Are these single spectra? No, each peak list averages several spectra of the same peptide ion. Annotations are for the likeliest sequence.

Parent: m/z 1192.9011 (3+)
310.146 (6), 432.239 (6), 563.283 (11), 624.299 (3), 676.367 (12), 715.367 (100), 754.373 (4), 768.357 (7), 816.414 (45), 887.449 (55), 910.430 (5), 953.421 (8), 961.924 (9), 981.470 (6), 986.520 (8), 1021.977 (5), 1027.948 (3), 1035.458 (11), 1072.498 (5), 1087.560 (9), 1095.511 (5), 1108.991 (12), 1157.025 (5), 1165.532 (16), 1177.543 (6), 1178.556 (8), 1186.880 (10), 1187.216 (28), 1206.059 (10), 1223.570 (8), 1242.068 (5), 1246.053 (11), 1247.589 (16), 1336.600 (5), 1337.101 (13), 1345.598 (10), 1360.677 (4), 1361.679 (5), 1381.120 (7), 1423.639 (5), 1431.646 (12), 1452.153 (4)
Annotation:
715.37: y6
887.45: y8
816.41: y7
1187.22: prec-NH3³⁺
1165.53: b23²⁺
1247.59: y11
1337.10: b26-H2O²⁺ M+1
1431.65: b28²⁺
1108.99: b22²⁺
676.37: b7
1035.46: b21²⁺
563.28: b6
1206.06: y22²⁺
1345.60: b26²⁺
1186.88: prec-H2O³⁺
1087.56: y10
961.92: b20²⁺
986.52: y9
1223.57: b13
1381.12: b27²⁺
768.36: b16²⁺
432.24: y4
981.47: b10
1177.54: y21²⁺
310.15: b3
1336.60: b26-H2O²⁺
1095.51: b11
910.43: b9
1361.68: y12 M+1
1157.03: b23-NH3²⁺
1360.68: y12
754.37: y13²⁺
624.30: y11²⁺
Suggested sequence: HTAPGVLSM[+15.9949]ANAGPNTN[+0.9840]GSQFFIC[+57.0215]TVATPWLDGK (85%) / HTAPGVLSM[+15.9949]ANAGPNTNGSQ[+0.9840]FFIC[+57.0215]TVATPWLDGK (5%) / HTAPGVLSM[+15.9949]ANAGPN[+0.9840]TNGSQFFIC[+57.0215]TVATPWLDGK (5%)
Positional isomers that this scan does not fully resolve.
Modifications: oxidation on M9, deamidation on N17 and carbamidomethylation on C24 | Calculated mass: 3575.6813 Da | Order taken from the database: H1-A3, P4-V6, S8-M9, P14-T16, N17-Q20, P29-W30, L31-K34

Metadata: The specimen is from Zea mays. Spectra were acquired by CID fragmentation.